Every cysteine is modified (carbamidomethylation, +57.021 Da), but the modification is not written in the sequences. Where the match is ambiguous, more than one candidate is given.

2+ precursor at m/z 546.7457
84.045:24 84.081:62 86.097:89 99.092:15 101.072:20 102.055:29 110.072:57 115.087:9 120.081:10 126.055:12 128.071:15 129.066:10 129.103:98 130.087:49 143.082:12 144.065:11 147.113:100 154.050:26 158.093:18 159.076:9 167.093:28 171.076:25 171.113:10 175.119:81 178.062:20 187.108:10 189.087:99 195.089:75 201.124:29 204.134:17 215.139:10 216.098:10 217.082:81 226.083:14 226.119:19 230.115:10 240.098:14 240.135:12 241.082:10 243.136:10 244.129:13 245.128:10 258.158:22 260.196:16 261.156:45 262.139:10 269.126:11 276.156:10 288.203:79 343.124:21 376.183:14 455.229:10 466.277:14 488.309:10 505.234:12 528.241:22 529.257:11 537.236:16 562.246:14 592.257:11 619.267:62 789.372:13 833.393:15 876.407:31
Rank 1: SESGIGGEDNK (prob. 0.99)
Theoretical neutral mass: 1091.4731 Da
Share of listed intensity explained: 48%
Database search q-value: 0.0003
Organism: Caenorhabditis elegans
Stretches of unproven order: S1-E2, G4-I5, G7-E8
Peak labels:
  84.05 Imm-E-H2O
  84.08 Imm-K-NH3
  86.10 Imm-L/I
  102.06 Imm-E
  129.10 y1-H2O
  130.09 y1-NH3
  147.11 y1
  189.09 a2
  217.08 b2
  244.13 y2-NH3
  261.16 y2
  343.12 b4-H2O
  376.18 y3
  562.25 y5
  619.27 y6
  789.37 y8
  876.41 y9

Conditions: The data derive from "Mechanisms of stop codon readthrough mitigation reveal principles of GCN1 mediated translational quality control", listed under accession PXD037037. The study's record names Caenorhabditis elegans and Homo sapiens. Proteins were proteolysed with trypsin. MS instrument: Q Exactive HF | fragmentation: HCD.